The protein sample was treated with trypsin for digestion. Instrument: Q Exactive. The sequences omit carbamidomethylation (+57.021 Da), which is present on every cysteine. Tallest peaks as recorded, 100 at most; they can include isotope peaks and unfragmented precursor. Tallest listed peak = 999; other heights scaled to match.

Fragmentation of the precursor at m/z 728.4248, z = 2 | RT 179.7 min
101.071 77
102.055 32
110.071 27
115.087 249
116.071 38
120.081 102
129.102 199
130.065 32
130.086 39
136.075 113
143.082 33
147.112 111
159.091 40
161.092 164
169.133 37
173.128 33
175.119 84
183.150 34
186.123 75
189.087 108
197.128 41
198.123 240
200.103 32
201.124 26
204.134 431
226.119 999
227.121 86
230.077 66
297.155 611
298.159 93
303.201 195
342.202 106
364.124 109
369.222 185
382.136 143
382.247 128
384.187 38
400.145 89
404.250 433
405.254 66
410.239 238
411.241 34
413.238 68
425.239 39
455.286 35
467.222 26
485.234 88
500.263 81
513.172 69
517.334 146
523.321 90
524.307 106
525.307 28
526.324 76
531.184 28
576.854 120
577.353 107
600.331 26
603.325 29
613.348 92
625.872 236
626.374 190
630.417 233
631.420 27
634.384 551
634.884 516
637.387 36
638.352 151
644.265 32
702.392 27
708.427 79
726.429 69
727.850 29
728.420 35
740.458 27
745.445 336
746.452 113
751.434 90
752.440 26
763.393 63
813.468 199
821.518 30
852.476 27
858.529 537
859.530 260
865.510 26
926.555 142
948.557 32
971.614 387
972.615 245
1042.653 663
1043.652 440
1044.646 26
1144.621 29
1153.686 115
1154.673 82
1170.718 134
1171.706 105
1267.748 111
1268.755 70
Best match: TSPQAILDLITVGK
Probability: 0.99
Modifications: none | Molecular formula: C65H114N16O21 | Calculated mass: 1454.8344 Da | Cleavages seen: 12 of 13 | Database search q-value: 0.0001 | Residues the ladder does not order: T1-S2
Annotation: Imm-Q at 101.07, y1-H2O at 129.10, y1-NH3 at 130.09, y1 at 147.11, a2 at 161.09, TV-CO internal at 173.13, y2-H2O at 186.12, b2 at 189.09, PQ-CO internal at 198.12, QA internal at 200.10, TV internal at 201.12, y2 at 204.13, PQ internal at 226.12, PQ internal iso1 at 227.12, PQA internal at 297.16, PQA internal iso1 at 298.16, y3 at 303.20, ILD internal at 342.20, SPQA internal at 384.19, y4 at 404.25, y4 iso1 at 405.25, PQAI internal at 410.24, PQAI internal iso1 at 411.24, AILD internal at 413.24, ILDL internal at 455.29, b5-H2O at 467.22, b5 at 485.23, y5 at 517.33, PQAIL internal at 523.32, y11-H2O^2 at 576.85, y11-H2O^2 iso1 at 577.35, y12-NH3^2 at 625.87, y12-NH3^2 iso1 at 626.37, y6 at 630.42, y6 iso1 at 631.42, y12^2 at 634.38, y12^2 iso1 at 634.88, PQAILD internal at 638.35, parent^2 at 728.42, y7 at 745.45, y7 iso1 at 746.45, y8 at 858.53, y8 iso1 at 859.53, y9 at 971.61, y9 iso1 at 972.62, y10 at 1042.65, y10 iso1 at 1043.65, y11-NH3 at 1153.69, y11 at 1170.72